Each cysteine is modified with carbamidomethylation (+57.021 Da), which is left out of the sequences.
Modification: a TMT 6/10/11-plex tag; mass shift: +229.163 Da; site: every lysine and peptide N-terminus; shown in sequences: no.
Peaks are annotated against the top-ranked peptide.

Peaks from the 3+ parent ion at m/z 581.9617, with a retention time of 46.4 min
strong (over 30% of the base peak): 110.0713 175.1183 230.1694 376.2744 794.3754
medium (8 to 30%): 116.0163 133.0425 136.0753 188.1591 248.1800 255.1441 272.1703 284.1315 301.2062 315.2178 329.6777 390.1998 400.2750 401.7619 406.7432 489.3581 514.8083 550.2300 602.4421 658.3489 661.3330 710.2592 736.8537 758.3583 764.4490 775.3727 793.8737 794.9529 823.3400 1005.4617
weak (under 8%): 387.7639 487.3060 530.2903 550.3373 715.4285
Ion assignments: y1 = 175.1183; y2 = 272.1703; y3++ = 315.2178; b1 = 390.1998; b2 = 550.2300; b3 = 710.2592; b4 = 823.3400; b7++ = 736.8537; y2-NH3 = 255.1441; immonium C(cam) = 133.0425; immonium Y = 136.0753; tag ion = 230.1694
First choice: CCCIYEKPR 99%
PTMs: only the fixed ones
Formula: C68[13C]8H124N18[15N]2O20S3
Calculated monoisotopic mass: 1742.8672 Da
Bonds covered: 7 of 8
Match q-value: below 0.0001
Protein's organism: Mus musculus
Residues whose order the peaks leave open: Y5-E6

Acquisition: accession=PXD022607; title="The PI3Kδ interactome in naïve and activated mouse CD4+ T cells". Taxonomy: Mus musculus. Recorded for this sample: material: CD4+ T cell blasts; extract: streptavidin affinity purification; mixed: p110δ-AviTag vs control pull-down, unstimulated vs TCR-stimulated. Proteins were cut into peptides with trypsin. Tandem mass spectra were obtained on Q Exactive Plus by means of HCD fragmentation.